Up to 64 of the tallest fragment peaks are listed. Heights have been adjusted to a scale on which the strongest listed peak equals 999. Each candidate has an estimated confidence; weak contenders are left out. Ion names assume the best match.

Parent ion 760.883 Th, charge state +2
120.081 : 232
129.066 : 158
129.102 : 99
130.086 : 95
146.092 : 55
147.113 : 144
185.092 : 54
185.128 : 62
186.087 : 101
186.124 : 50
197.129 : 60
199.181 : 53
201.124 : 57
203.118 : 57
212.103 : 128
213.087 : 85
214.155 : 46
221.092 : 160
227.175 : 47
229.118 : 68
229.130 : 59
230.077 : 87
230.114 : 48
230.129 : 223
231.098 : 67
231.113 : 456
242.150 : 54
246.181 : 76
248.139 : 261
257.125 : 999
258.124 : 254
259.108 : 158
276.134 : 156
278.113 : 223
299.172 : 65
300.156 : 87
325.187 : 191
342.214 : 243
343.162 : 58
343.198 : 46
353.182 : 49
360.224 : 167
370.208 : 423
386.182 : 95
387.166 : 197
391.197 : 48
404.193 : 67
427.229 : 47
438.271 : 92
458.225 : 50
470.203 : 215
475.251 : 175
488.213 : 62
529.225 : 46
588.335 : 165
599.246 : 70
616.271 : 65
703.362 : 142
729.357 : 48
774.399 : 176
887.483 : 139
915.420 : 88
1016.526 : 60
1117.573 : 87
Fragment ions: 147.113: y1 +K; 246.181: y2 +V; 360.224: y3 +N; 475.251: y4 +D; 588.335: y5 +I; 703.362: y6 +D; 774.399: y7 +A; 887.483: y8 +L; 1016.526: y9 +E; 1117.573: y10 +T; 276.134: b2 +QF; 404.193: b3 +Q; 129.102: y1-H2O; 130.086: y1-NH3; 342.214: y3-H2O; 343.198: y3-NH3; 458.225: y4-NH3; 258.124: b2-H2O; 259.108: b2-NH3; 386.182: b3-H2O; 387.166: b3-NH3; 488.213: b4-NH3; 616.271: b5-H2O; 729.357: b6-H2O; 915.420: b8-H2O; 248.139: a2; 300.156: internal-LAD; 343.162: internal-IDN; 120.081: immonium F
Ranking:
1) QFQTELADIDNVK, 0.99
Mods: none
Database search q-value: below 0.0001
Source protein: Protein translocase subunit SecA 1 (secA1, Q99VM2)
Location: 46-58
Taxon: Staphylococcus aureus

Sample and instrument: The sample was sourced from Staphylococcus aureus. Conditions of this sample: strain: SA191REV (sequence type 239); material: cells; medium: LB. Digested with trypsin. Mass spectrometer used: Q Exactive HF.